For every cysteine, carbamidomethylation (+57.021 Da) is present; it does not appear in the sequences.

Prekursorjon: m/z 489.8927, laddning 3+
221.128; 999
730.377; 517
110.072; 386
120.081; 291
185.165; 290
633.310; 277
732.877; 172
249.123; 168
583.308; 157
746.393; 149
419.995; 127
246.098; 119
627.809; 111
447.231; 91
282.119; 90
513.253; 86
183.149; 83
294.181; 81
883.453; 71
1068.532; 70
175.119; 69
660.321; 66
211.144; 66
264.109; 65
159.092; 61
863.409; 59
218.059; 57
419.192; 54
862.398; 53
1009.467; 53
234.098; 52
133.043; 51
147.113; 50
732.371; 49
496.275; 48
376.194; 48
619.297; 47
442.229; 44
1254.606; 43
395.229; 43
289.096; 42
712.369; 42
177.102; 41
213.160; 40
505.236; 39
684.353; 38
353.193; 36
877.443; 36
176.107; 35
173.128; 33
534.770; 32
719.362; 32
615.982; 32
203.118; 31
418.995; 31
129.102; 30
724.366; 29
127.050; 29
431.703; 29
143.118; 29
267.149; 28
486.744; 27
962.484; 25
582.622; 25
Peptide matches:
  CGAGIFMAFHSNR 95%
Mods: only the fixed ones
Theoretical neutral mass: 1466.6547 Da
Error: +1.1 ppm
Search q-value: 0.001
Taxon: Phaffia rhodozyma
Specificity: one end was not made by the enzyme
Order not fixed by the main ion series: C1-G2, G4-I5, M7-A8, S11-N12
Fragment ions:
- imm. H, 110.072
- imm. F, 120.081
- a1, 133.043
- y1, 175.119
- b2, 218.059
- b3, 289.096
- y3, 376.194
- y7++, 431.703
- y8++, 505.236
- y4, 513.253
- y5, 660.321
- y7, 862.398
- y8, 1009.467

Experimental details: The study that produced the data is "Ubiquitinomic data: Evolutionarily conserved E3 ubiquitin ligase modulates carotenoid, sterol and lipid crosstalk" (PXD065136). Sample origin: Phaffia rhodozyma. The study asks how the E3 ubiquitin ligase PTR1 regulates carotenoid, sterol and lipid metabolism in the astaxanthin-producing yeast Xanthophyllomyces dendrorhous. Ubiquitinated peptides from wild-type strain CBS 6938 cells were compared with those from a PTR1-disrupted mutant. Sample details: strain: CBS 6938; genotype: wild type; material: cells; time: 12 h culture; extract: K-ε-GG ubiquitin remnant peptide enrichment. Digested with trypsin. Setup: Q Exactive HF-X, HCD.